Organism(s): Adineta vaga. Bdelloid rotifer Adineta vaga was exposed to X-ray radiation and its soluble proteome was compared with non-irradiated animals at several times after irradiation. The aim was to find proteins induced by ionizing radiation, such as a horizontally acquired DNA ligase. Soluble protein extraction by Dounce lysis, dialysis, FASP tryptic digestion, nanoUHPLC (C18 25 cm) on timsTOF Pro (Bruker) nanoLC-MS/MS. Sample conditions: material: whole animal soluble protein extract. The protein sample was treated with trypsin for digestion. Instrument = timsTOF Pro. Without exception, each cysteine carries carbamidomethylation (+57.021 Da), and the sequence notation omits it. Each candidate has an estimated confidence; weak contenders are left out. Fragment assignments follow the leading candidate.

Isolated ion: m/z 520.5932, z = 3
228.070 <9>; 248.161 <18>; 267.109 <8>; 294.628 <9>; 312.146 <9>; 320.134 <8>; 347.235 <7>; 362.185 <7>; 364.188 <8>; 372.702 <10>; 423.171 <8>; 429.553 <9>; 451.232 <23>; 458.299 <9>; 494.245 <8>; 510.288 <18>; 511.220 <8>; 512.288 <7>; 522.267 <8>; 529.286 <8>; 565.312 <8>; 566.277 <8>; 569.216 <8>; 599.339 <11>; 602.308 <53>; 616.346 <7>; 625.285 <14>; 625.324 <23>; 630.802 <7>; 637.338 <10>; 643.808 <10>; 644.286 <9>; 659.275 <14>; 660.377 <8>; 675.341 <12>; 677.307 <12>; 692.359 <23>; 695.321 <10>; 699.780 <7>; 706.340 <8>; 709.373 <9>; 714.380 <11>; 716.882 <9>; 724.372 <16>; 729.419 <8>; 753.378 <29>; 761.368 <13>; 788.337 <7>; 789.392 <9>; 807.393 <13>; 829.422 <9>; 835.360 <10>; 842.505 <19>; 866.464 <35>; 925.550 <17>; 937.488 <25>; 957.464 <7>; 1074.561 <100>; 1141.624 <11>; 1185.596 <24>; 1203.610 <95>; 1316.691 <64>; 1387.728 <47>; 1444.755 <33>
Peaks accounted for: 248.161 y(2), 347.235 y(3), 510.288 y(4), 625.324 y(5), 753.378 y(6), 866.464 y(7), 937.488 y(8), 1074.561 y(9), 1203.610 y(10), 602.308 y(10)^2, 1316.691 y(11), 1387.728 y(12), 1444.755 y(13), 312.146 b(6)^2, 807.393 b(8), 1185.596 y(10)-H2O, 789.392 b(8)-H2O, 267.109 internal-EH, 364.188 internal-YVT, 451.232 internal-AIEH
Assignment: DGAIEHAIQDYVTK
ID confidence: firm
Modifications: none; Molecular formula: C68H106N18O24; Error: -3.2 ppm; Explained intensity: 59%; Backbone bonds with an ion: 12 of 13; Observed mass: 1558.758 Da; Order not fixed by the main ion series: T13-K14